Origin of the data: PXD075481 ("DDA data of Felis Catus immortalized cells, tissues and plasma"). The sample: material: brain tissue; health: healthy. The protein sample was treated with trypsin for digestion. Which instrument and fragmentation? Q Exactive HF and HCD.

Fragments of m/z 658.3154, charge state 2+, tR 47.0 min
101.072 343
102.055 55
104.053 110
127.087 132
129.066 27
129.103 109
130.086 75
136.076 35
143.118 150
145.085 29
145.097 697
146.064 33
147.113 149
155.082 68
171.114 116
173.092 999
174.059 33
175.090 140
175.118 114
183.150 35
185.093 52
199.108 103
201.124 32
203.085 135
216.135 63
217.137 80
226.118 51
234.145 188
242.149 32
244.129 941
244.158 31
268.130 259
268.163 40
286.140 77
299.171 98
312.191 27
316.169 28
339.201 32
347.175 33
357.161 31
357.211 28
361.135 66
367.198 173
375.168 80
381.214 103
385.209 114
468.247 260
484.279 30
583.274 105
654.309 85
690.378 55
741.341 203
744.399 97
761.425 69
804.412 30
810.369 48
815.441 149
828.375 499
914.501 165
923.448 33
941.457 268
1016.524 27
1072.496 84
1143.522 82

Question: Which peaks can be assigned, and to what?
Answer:
m/z 104.053: immonium M
m/z 129.103: y1-H2O
m/z 130.086: y1-NH3
m/z 145.097: a2
m/z 147.113: y1
m/z 155.082: b2-H2O
m/z 173.092: b2
m/z 175.090: int. AM-CO
m/z 201.124: int. LS
m/z 203.085: int. AM
m/z 216.135: a3
m/z 226.118: b3-H2O
m/z 234.145: y2
m/z 244.129: b3
m/z 316.169: int. AML
m/z 347.175: a4
m/z 357.161: b4-H2O
m/z 361.135: int. SSAD
m/z 375.168: b4
m/z 381.214: y3
m/z 468.247: y4
m/z 583.274: y5
m/z 654.309: y6
m/z 741.341: y7
m/z 810.369: y8-H2O
m/z 828.375: y8
m/z 923.448: y9-H2O
m/z 941.457: y9
m/z 1072.496: y10

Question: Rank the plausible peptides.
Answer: TAAMLSSADSFSK 99%